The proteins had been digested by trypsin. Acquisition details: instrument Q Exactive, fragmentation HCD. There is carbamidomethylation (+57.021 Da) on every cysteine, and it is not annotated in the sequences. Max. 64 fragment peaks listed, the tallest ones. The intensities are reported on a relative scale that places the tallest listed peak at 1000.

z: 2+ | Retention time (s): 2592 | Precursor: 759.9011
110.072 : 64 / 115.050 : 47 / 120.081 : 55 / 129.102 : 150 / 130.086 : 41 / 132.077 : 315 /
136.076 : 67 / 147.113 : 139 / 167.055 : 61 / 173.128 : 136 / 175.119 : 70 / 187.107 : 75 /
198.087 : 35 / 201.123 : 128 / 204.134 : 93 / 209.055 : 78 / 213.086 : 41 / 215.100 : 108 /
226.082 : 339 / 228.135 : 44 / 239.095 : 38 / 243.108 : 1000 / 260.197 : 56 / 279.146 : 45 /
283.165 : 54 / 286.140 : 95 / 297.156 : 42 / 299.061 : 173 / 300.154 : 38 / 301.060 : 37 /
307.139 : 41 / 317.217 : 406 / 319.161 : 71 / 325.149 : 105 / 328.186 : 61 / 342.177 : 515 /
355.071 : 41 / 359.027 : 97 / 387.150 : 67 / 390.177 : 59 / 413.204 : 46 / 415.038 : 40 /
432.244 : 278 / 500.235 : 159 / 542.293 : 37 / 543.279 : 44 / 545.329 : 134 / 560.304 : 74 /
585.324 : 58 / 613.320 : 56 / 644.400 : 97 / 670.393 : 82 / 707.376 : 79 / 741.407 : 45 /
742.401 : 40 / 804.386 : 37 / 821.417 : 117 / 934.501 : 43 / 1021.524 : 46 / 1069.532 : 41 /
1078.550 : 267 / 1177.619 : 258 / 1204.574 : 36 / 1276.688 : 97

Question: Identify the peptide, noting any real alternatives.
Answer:
1. NQVVGSINFQLDGK 99%

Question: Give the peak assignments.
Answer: b2 at 243.108, b3 at 342.177, b2-NH3 at 226.082, y4 at 432.244, y10 at 1078.550, y11 at 1177.619, y1-H2O at 129.102, y1 at 147.113, internal SI-CO at 173.128, internal SI at 201.123, y7 at 821.417, b3-NH3 at 325.149, y12 at 1276.688, internal LDG at 286.140, y2 at 204.134, y6 at 707.376, y2-NH3 at 187.107, y5 at 560.304, y3 at 319.161, internal NFQ at 390.177, immonium F at 120.081, y9 at 1021.524, y5-NH3 at 543.279, internal QV at 228.135, y8 at 934.501, b10-H2O at 1069.532, y1-NH3 at 130.086, y7-NH3 at 804.386, y5-H2O at 542.293